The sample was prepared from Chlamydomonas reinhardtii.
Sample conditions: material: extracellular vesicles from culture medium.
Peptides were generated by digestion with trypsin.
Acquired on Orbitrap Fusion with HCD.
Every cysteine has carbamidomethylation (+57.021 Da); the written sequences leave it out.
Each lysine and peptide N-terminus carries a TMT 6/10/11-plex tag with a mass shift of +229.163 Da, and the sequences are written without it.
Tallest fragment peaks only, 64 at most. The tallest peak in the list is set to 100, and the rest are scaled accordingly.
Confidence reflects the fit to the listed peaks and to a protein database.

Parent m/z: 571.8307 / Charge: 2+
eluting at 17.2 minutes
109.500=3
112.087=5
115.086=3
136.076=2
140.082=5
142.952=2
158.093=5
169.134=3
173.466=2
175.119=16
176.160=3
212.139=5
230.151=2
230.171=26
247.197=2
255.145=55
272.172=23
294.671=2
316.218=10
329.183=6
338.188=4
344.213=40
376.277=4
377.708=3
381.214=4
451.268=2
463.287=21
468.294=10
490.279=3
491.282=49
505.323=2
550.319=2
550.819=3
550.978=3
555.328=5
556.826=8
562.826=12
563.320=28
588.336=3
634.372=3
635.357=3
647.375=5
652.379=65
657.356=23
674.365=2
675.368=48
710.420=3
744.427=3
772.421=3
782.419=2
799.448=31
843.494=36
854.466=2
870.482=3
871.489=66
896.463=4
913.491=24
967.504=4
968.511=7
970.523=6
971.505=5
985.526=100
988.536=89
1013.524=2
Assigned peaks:
175.119 y1
272.172 y2
468.294 y4
555.328 y5
652.379 y6
799.448 y7
344.213 b1
491.282 b2
588.336 b3
675.368 b4
772.421 b5
871.489 b6
158.093 y1-NH3
255.145 y2-NH3
451.268 y4-NH3
634.372 y6-H2O
635.357 y6-NH3
782.419 y7-NH3
657.356 b4-H2O
854.466 b6-NH3
316.218 a1
463.287 a2
647.375 a4
744.427 a5
843.494 a6
562.826 precursor-H2O++
563.320 precursor-NH3++
381.214 internal PSPV
112.087 imm. R-NH3
230.171 tag ion
Interpretation: NFPSPVPR
Probability correct: 99%
Not ruled out: -
Mods: only the fixed ones | Molecular formula: C50[13C]4H84N13[15N]O13 | Error: +1.9 ppm | Matched intensity: 65% | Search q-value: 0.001 | From protein: Uncharacterized protein (CHLRE_14g616650v5, A0A2K3CXM7) | Protein's organism: Chlamydomonas reinhardtii | Neutral mass: 1141.647 Da | Stretches of unproven order: none